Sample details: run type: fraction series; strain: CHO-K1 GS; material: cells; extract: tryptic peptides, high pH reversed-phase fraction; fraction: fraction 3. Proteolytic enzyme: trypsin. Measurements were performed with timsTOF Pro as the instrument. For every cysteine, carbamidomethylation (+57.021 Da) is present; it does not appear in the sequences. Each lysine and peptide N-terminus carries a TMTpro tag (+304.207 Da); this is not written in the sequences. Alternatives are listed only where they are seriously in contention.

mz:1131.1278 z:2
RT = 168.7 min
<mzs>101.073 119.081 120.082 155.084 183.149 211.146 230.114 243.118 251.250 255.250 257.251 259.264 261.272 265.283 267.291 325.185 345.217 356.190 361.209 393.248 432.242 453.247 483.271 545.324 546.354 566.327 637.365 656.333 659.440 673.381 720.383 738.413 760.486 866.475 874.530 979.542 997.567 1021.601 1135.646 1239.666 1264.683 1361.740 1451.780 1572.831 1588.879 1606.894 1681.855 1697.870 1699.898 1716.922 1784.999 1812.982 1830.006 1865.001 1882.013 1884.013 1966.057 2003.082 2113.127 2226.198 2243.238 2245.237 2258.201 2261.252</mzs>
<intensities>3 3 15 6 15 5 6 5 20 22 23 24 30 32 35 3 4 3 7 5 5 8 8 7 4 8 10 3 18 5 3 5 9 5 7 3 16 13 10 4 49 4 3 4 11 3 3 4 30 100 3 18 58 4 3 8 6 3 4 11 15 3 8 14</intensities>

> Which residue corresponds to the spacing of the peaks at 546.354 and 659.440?
The match is leucine or isoleucine (L/I): gap 113.086, residue mass 113.084.

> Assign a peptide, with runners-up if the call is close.
AGLITNFNEPINQIATQI - near certain

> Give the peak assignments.
mz,ion
361.209,y3
432.242,y4
545.324,y5
673.381,y6
997.567,y9
546.354,b3
659.440,b4
760.486,b5
874.530,b6
1021.601,b7
1135.646,b8
1264.683,b9
1361.740,b10
1588.879,b12
1716.922,b13
1830.006,b14
979.542,y9-18
1697.870,y15-18
1699.898,b13-17
1812.982,b14-17
1884.013,b15-17
2113.127,b17-17
2261.252,p
183.149,int(PI-28)
211.146,int(PI)
230.114,int(TQ)
325.185,int(PIN)
356.190,int(INQ)
453.247,int(PINQ)
566.327,int(PINQI)
637.365,int(PINQIA)
120.082,immonium F

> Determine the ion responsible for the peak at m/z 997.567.
The annotation at m/z 997.567 is y9, which stands for the last 9 residues (PINQIATQI), charge 1+.

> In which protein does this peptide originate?
Importin-11 (Ipo11, A0A8C2LVK9), residues 92 to 109 (shared; other genes: 1).